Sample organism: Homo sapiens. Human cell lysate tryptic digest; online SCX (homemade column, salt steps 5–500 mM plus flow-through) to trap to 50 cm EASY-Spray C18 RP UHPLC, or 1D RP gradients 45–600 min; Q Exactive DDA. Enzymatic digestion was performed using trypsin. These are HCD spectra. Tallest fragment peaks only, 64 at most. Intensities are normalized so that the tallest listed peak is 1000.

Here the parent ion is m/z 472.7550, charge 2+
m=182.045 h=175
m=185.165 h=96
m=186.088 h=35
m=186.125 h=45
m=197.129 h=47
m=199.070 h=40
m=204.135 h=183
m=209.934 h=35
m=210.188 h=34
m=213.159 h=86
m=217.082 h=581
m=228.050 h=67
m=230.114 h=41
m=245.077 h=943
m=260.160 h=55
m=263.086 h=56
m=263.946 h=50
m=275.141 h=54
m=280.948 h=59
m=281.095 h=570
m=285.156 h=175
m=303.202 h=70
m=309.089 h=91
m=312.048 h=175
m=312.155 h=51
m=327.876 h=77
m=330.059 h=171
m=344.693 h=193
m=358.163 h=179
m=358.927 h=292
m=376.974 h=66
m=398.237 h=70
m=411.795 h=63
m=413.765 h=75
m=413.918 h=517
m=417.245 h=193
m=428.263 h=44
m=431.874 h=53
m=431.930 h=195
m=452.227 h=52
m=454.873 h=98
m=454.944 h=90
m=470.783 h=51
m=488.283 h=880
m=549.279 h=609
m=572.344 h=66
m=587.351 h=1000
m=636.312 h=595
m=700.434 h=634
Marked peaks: 204.135 -> y2+, 303.202 -> y3+, 417.245 -> y4+, 488.283 -> y5+, 587.351 -> y6+, 700.434 -> y7+, 245.077 -> b2+, 358.163 -> b3+, 186.125 -> y2-H2O+, 228.050 -> b2-NH3+, 217.082 -> a2+, 185.165 -> internal IV-CO, 186.088 -> internal AN, 213.159 -> internal IV, 285.156 -> internal VAN, 398.237 -> internal IVAN
Peptide: N(+0.98)EIVANVGK (confident, 99%)
Modified residues: deamidation on N1; Calculated monoisotopic mass: 943.4975 Da; Matched intensity: 52%; Cleavages seen: 6 of 8; Protein: Leucine-rich repeat flightless-interacting protein 1 (LRRFIP1, Q32MZ4); Measured neutral mass: 943.495 Da